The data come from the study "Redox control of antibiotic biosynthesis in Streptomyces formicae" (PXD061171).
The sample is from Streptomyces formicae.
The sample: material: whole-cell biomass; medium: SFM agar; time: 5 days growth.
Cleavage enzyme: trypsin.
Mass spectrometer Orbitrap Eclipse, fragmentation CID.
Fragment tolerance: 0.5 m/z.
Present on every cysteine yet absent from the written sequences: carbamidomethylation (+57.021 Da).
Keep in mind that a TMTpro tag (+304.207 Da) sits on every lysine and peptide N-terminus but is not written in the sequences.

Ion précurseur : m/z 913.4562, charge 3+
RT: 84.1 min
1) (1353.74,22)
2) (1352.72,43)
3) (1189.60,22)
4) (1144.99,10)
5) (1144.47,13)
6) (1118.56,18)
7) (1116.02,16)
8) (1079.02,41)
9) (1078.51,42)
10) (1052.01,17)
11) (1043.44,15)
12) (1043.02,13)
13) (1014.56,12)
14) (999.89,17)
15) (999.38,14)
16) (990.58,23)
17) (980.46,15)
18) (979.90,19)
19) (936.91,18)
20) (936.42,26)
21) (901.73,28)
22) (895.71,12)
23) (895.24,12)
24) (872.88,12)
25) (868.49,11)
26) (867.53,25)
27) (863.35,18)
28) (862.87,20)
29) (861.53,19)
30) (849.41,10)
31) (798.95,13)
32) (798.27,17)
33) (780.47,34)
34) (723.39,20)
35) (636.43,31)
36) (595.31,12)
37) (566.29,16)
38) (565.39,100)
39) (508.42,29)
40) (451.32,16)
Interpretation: VVDGWEQAYNEEFSGSAGGK (confidence 0.99)
Calculated monoisotopic mass: 2737.3481 Da; Precursor mass error: -0.5 ppm; Share of listed intensity explained: 73%; From protein: Thiamin ABC transporter, substrate-binding component (KY5_5798, A0A291QH25); Observed mass: 2737.347 Da
Fragment assignments: [(451.32, "y1"), (508.42, "y2"), (565.39, "y3"), (566.29, "y3 iso1"), (636.43, "y4"), (723.39, "y5"), (780.47, "y6"), (798.27, "b11(2+)"), (849.41, "y7-H2O"), (861.53, "b5"), (862.87, "b12(2+)"), (867.53, "y7"), (868.49, "y7 iso1"), (936.42, "b13(2+)"), (979.90, "b14(2+)"), (990.58, "b6"), (1014.56, "y8"), (1043.02, "b16-H2O(2+)"), (1052.01, "b16(2+) or y17-H2O(2+)"), (1078.51, "b17-H2O(2+)"), (1116.02, "b18(2+)"), (1118.56, "b7 or y18(2+)"), (1144.47, "b19(2+)"), (1189.60, "b8"), (1352.72, "b9"), (1353.74, "b9 iso1")]